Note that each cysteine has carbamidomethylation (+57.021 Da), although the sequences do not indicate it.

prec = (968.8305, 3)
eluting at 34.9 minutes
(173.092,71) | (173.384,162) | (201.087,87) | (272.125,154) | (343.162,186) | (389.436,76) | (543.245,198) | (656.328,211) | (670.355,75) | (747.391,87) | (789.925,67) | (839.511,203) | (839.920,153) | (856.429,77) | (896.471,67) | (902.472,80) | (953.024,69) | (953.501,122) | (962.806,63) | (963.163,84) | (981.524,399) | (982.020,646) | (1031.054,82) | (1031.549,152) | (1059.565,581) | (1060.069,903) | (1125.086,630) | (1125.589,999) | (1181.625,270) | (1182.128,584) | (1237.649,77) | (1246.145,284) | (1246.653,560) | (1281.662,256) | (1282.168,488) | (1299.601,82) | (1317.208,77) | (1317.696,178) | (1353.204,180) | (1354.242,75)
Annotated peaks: none
Candidates, best first: unidentified
Measured neutral mass: 2903.470 Da

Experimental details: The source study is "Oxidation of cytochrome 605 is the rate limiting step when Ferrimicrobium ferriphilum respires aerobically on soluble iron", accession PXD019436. The sample analysed here came from Ferrimicrobium acidiphilum DSM 19497. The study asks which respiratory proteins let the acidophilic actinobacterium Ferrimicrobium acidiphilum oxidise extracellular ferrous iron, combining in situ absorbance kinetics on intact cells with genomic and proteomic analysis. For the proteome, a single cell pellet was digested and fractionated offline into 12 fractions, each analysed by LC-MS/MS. Conditions of this sample: strain: DSM 19497; material: cells. The digesting enzyme was trypsin. Peptides were fragmented with HCD and the spectra were recorded on Orbitrap Fusion.